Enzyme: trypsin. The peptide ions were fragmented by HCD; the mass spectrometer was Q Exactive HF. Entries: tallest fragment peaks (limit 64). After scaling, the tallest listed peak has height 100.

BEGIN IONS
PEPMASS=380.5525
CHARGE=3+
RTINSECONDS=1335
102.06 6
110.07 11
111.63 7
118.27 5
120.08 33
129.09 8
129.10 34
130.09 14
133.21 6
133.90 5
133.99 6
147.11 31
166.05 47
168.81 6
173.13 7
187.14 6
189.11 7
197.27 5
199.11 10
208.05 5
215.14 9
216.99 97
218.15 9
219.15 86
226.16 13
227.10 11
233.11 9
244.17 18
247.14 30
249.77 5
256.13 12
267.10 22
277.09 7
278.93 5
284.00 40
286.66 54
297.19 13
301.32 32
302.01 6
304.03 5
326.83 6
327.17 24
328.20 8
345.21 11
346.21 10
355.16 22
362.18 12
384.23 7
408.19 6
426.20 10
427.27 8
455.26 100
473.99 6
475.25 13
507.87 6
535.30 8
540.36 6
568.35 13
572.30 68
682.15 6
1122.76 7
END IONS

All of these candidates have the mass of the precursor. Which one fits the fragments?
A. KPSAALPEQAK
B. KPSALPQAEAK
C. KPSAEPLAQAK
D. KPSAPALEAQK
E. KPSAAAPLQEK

Select A (KPSAALPEQAK).

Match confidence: 99%
Assigned peaks: 102.06 immonium E | 129.10 y1-H2O | 130.09 y1-NH3 | 147.11 y1 | 218.15 y2 | 226.16 b2 | 256.13 PSA internal | 286.66 y5²⁺ | 327.17 PSAA internal | 328.20 y3-H2O | 346.21 y3 | 355.16 PEQ internal | 384.23 b4 | 426.20 PEQA internal | 427.27 a5 | 455.26 b5 | 475.25 y4 | 568.35 b6 | 572.30 y5